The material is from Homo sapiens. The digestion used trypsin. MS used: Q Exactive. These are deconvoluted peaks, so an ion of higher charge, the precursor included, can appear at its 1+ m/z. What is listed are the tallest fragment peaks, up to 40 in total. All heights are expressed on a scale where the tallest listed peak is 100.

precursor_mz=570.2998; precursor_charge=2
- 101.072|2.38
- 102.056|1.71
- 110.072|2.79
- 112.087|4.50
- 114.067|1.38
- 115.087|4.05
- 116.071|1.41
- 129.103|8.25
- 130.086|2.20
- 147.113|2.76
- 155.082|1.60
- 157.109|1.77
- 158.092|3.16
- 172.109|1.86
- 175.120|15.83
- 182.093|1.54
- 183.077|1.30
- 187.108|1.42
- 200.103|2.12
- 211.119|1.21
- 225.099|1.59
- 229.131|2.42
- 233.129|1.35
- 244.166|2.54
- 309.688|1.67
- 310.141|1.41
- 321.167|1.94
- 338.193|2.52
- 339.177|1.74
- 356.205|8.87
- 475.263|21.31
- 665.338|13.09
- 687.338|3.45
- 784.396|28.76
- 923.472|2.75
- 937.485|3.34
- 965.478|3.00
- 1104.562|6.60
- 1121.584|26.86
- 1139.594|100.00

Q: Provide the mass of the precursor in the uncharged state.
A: From (m/z − 1.00728) × 2 we get 1138.585 Da.

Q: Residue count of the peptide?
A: It has 11 residues.

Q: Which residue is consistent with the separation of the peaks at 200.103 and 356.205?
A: The observed gap, 156.102, agrees with the residue mass of arginine (R), 156.101.

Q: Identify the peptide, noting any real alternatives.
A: QARPPDASAAR (confident, 99%)

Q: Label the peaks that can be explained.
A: 101.07 -> a(1); 112.09 -> R-17 immonium; 157.11 -> y(1)-18; 158.09 -> y(1)-17; 172.11 -> a(2); 175.12 -> y(1); 182.09 -> b(2)-18; 183.08 -> b(2)-17; 200.10 -> b(2); 229.13 -> y(2)-17; 310.14 -> int PPD; 338.19 -> b(3)-18; 339.18 -> b(3)-17; 356.21 -> b(3); 475.26 -> y(5); 665.34 -> b(6); 687.34 -> y(7); 784.40 -> y(8); 923.47 -> y(9)-17; 937.49 -> a(10); 965.48 -> b(10); 1139.59 -> prec

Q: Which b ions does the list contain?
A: b2, b3, b6 and b10.

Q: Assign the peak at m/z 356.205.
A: At m/z 356.205 the ion is b(3), which denotes the first 3 residues (QAR), charge 1+.